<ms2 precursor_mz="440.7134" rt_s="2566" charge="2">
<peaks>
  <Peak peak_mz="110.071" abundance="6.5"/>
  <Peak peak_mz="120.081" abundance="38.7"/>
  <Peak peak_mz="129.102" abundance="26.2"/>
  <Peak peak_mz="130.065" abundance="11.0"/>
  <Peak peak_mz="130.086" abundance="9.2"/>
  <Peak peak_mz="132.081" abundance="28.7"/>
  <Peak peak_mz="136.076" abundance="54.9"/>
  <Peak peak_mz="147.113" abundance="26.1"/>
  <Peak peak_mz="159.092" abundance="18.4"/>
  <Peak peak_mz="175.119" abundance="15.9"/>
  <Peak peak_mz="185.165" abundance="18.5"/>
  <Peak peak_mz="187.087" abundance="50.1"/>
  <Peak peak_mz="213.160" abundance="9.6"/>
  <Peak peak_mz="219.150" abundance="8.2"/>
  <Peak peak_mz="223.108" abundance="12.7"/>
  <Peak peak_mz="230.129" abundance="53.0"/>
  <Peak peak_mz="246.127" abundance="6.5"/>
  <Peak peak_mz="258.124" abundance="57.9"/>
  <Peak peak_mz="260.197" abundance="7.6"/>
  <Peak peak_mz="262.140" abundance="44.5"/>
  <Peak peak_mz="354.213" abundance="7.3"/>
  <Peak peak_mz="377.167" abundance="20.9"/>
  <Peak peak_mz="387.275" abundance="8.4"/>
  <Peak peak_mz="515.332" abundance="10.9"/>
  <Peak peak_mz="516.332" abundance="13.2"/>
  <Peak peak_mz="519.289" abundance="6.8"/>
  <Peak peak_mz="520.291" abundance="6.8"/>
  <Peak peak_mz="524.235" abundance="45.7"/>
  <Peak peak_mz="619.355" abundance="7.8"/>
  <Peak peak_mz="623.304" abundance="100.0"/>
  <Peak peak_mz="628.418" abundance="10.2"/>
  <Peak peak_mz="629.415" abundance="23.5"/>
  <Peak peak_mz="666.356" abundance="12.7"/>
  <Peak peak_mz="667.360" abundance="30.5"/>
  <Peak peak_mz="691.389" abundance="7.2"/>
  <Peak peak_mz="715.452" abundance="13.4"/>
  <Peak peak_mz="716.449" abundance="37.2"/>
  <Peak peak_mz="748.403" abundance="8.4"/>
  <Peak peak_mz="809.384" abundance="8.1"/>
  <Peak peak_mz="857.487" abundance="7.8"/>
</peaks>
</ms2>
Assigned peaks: y(1) at 147.113, y(2) at 262.140, y(3) at 377.167, y(4) at 524.235, y(5) at 623.304, y(6) at 809.384, b(2) at 258.124, y(1)-18 at 129.102, y(1)-17 at 130.086, a(2) at 230.129, Imm-F at 120.081, Imm-W at 159.092
Sequence: AWVFDDK
Estimated confidence: 99%
Close rivals: -
Modifications: none
Elemental formula: C42H57N9O12
Calculated mass: 879.4127 Da
Precursor error: -0.5 ppm
Matched intensity: 50%
Taxon: Mus musculus
Precursor neutral mass: 879.412 Da
Termini: one end was not made by the enzyme

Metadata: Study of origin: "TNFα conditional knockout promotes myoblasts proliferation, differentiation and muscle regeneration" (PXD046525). Derived from Mus musculus. The sample: material: primary myoblasts; genotype: floxed control (Tnf flox); time: 2 days differentiation; extract: cytoplasmic protein fraction. Digestion was done with trypsin. Mass spectrometer: Orbitrap Exploris 480. Fragmentation method: HCD.